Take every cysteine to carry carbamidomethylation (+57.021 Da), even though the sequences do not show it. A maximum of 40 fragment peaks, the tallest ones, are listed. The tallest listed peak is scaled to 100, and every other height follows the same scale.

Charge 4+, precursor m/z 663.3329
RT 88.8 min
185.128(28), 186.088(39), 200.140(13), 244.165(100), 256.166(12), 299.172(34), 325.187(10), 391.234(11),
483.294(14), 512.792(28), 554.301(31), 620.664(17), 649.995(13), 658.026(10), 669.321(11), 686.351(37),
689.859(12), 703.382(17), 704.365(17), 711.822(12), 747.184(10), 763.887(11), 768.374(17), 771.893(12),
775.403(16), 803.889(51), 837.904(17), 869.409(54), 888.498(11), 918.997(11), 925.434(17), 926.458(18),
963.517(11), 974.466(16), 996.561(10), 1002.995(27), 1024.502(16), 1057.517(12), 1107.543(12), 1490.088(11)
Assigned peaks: b2+ (185.128), AN internal (186.088), y2+ (244.165), b3+ (256.166), IAN internal (299.172), y3+ (391.234), b5+ (483.294), y4+ (554.301), y16+++ (649.995), y5+ (669.321), b7-NH3+ (686.351), b7+ (703.382), y11++ (711.822), y12++ (768.374), y13-CH4SO++ (771.893), y13++ (803.889), y14++ (869.409), y7+ (925.434), y16++ (974.466), y17++ (1002.995), y8+ (1024.502), y9-CH4SO+ (1107.543)
Sequences that fit:
  AIANLYGPLMALNHM[+15.9949]VQQDYFPK: 0.99
Calculated monoisotopic mass: 2649.3084 Da | Error: -2.2 ppm | Share of listed intensity explained: 70% | Backbone bonds with an ion: 15 of 22 | Taxon: Homo sapiens | Order not shown by the fragments: A1-I2, N4-L5, P8-L9, N13-M15, P22-K23

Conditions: The analysed material came from Homo sapiens. The sample: strain: U2OS; treatment: hydroxyurea; time: 2 h; extract: His10-SUMO-2 conjugate purification (denaturing). The sample was digested using trypsin. Fragmentation was done with HCD.